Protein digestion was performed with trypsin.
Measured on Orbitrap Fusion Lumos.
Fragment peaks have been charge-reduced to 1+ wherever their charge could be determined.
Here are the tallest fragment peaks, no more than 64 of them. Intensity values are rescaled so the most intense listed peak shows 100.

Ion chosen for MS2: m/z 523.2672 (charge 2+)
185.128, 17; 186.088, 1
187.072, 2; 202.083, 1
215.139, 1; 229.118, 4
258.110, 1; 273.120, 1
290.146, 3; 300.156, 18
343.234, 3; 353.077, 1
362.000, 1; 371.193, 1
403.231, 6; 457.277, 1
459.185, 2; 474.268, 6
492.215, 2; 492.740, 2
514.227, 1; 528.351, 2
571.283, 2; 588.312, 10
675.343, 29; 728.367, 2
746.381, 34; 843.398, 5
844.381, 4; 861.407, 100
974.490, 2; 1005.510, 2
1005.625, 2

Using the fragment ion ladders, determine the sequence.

For the precursor at m/z 523.2672 in charge state 2+, the neutral mass is 1044.520 Da.

For the y series, read from the C-terminus and start from water plus a proton (19.018):
y2 290.146: +271.128 = a gap, perhaps D + R
y3 403.231: +113.085 = L/I
y4 474.268: +71.037 = A
y5 588.312: +114.044 = N
y6 675.343: +87.031 = S
y7 746.381: +71.038 = A
y8 861.407: +115.026 = D
y9 974.490: +113.083 = L/I
Remainder from the last y ion to MH+: 71.04 = A

Stepping through the b ions from the N-terminus, beginning from a proton (1.007):
b2 185.128: +184.121 = a gap, perhaps A + L/I
b3 300.156: +115.028 = D
b4 371.193: +71.037 = A

Putting the steps together: ALDASNAL<271.128>. This is not a full sequence. I and L are not distinguished.

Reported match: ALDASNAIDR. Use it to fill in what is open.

Gap 271.128 -> DR (271.128)
Peptide mass: 1044.520 Da (calculated).

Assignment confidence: 99%
Peak annotations:
b2	185.128
NA internal	186.088
DA internal	187.072
SN internal	202.083
LD internal	229.118
y2-NH3	273.120
y2	290.146
b3	300.156
b4	371.193
y3	403.231
y4	474.268
y5-NH3	571.283
y5	588.312
y6	675.343
y7-H2O	728.367
y7	746.381
y8-H2O	843.398
y8-NH3	844.381
y8	861.407
y9	974.490